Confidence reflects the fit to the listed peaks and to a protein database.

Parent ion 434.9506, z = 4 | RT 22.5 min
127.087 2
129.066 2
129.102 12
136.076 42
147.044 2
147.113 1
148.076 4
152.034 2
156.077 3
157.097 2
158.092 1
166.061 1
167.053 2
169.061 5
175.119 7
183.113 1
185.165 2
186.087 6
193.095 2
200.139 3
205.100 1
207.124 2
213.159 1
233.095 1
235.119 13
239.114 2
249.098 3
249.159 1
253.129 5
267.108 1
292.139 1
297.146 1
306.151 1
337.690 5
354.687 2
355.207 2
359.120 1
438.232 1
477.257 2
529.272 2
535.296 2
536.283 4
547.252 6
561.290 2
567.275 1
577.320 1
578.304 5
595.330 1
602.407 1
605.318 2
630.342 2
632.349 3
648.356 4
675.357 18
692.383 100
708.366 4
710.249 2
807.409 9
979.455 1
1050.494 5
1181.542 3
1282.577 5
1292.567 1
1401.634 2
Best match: YGPHTMAGDDPTRYR
How sure: 0.99
Other possibilities: none close
PTMs: none
Theoretical neutral mass: 1735.7737 Da
Precursor mass error: -0.2 ppm
Bonds covered: 8 of 14
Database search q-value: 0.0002
Order not shown by the fragments: Y1-H4, G8-D9, T12-Y14
Fragment annotation: 175.119 = y1, 595.330 = y4, 692.383 = y5, 807.409 = y6, 979.455 = y8, 1050.494 = y9, 1181.542 = y10, 1282.577 = y11, 158.092 = y1-NH3, 477.257 = y3-NH3, 577.320 = y4-H2O, 578.304 = y4-NH3, 675.357 = y5-NH3, 337.690 = y5-H2O^2+, 1401.634 = y12-H2O, 193.095 = a2, 129.066 = internal AG, 205.100 = internal TM-CO, 207.124 = internal PH-CO, 233.095 = internal TM, 235.119 = internal PH, 239.114 = internal HT, 292.139 = internal GPH, 355.207 = internal PTR, 359.120 = internal AGDD, 136.076 = imm(Y)

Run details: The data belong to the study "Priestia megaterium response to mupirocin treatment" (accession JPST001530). The sample was obtained from Priestia megaterium NBRC 15308 = ATCC 14581. Conditions of this sample: strain: NBRC 15308 (ATCC 14581). Digestion: trypsin. Analysis was carried out on Q Exactive.